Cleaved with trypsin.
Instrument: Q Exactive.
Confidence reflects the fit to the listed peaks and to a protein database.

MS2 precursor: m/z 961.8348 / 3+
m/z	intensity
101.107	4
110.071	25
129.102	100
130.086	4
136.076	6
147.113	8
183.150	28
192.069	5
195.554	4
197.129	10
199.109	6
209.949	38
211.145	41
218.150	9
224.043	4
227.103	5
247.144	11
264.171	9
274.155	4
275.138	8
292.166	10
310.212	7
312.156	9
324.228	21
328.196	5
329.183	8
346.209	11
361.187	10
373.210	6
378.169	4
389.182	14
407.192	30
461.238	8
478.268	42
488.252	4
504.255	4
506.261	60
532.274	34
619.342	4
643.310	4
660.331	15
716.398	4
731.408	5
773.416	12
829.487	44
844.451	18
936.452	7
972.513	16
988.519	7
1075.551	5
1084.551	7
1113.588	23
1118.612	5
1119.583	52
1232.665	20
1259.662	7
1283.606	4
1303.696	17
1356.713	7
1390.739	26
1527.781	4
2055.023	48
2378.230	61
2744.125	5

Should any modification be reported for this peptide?
None to report.

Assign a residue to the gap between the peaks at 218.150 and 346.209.
Observed difference: 128.059. Matching residue: glutamine (Q). Residue mass: 128.059.

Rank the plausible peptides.
  KYDVPLLPVDSEHSAIFQALQGEQAK (confidence 99%)

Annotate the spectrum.
101.107 = a1, 110.071 = immonium H, 129.102 = y1-H2O, 130.086 = y1-NH3, 136.076 = immonium Y, 147.113 = y1, 183.150 = internal-PL-CO, 197.129 = internal-VP, 211.145 = internal-PL, 218.150 = y2, 264.171 = a2, 274.155 = b2-H2O, 275.138 = b2-NH3, 292.166 = b2, 310.212 = internal-VPL, 312.156 = internal-DVP, 324.228 = internal-PLL, 328.196 = y3-H2O, 329.183 = y3-NH3, 346.209 = y3, 378.169 = internal-YDV, 389.182 = b3-H2O, 407.192 = b3, 478.268 = a4, 488.252 = b4-H2O, 506.261 = b4, 532.274 = y5, 643.310 = y6-NH3, 660.331 = y6, 716.398 = b6, 773.416 = y7, 829.487 = b7, 844.451 = y8, 972.513 = y9, 1075.551 = y20-H2O++, 1084.551 = y20++, 1119.583 = y10, 1232.665 = y11, 1303.696 = y12, 1356.713 = b12, 1390.739 = y13, 1527.781 = y14, 2055.023 = y19, 2378.230 = y22